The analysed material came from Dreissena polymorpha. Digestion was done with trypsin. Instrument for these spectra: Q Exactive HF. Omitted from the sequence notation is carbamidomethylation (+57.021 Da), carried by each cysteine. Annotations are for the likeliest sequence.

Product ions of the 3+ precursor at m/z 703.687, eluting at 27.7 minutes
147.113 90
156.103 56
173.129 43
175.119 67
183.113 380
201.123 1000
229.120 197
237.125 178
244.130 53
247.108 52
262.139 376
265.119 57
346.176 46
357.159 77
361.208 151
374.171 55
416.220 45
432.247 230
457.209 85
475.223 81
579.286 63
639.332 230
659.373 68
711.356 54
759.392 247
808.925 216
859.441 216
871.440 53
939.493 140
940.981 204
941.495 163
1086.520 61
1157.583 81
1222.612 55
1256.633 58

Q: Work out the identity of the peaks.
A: 201.123 is a(2) | 262.139 is y(2) | 759.392 is y(13)^2 | 432.247 is y(4) | 808.925 is y(14)^2 | 859.441 is y(15)^2 | 940.981 is y(16)^2 | 229.120 is b(2) | 237.125 is internal YT-CO | 361.208 is y(3) | 147.113 is y(1) | 475.223 is b(4)-H2O | 659.373 is y(6) | 265.119 is internal YT | 374.171 is b(3)-H2O | 244.130 is y(2)-H2O | 247.108 is internal YT-H2O

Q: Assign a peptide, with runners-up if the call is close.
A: EVYTVSNERKEDQVAVDK (prob. 0.99)

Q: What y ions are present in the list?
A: y1, y2, y3, y4, y6, y13, y14, y15 and y16.